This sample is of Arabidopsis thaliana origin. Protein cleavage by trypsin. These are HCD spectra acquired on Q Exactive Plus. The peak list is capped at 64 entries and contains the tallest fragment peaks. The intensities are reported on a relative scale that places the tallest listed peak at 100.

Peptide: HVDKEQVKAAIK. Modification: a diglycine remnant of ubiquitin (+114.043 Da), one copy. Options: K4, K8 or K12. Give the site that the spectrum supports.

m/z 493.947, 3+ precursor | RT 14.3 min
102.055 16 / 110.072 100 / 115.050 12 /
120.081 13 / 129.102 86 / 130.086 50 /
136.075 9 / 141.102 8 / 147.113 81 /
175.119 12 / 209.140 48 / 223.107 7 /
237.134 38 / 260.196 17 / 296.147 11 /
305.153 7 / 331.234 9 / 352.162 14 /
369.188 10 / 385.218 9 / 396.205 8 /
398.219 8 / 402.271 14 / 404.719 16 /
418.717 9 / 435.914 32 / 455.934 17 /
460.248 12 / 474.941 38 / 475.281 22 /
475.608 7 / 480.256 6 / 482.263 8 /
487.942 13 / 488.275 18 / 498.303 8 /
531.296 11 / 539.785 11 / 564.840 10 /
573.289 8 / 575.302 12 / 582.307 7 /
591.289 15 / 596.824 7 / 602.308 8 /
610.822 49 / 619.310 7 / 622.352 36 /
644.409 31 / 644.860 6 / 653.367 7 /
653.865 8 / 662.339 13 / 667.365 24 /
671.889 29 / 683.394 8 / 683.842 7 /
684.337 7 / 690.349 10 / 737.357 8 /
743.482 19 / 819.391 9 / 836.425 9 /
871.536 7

Checked against y5 at 644.409, y6 at 743.482 and b7 at 836.425: K8 fits, no fit for K4. Agreement with y1 at 147.113, b10 2+ at 610.822 and b11 2+ at 667.365 is found for K8 but not for K12. The modification sits at K8, so the peptide is HVDKEQVK[GG]AAIK.

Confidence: confident
Annotation: 102.055: Imm-E, 110.072: Imm-H, 129.102: y1-H2O, 130.086: y1-NH3, 147.113: y1, 209.140: a2, 237.134: b2, 260.196: y2, 296.147: b5-H2O 2+, 305.153: b5 2+, 331.234: y3, 352.162: b3, 385.218: internal-K[GG]AA, 402.271: y4, 418.717: b7 2+, 480.256: b4, 487.942: precursor-H2O 3+, 488.275: precursor-NH3 3+, 498.303: internal-K[GG]AAI, 539.785: b8 2+, 564.840: y9 2+, 575.302: b9 2+, 591.289: b5-H2O, 602.308: b10-NH3 2+, 610.822: b10 2+, 622.352: y10 2+, 644.409: y5, 667.365: b11 2+, 671.889: y11 2+, 737.357: b6, 743.482: y6, 819.391: b7-NH3, 836.425: b7, 871.536: y7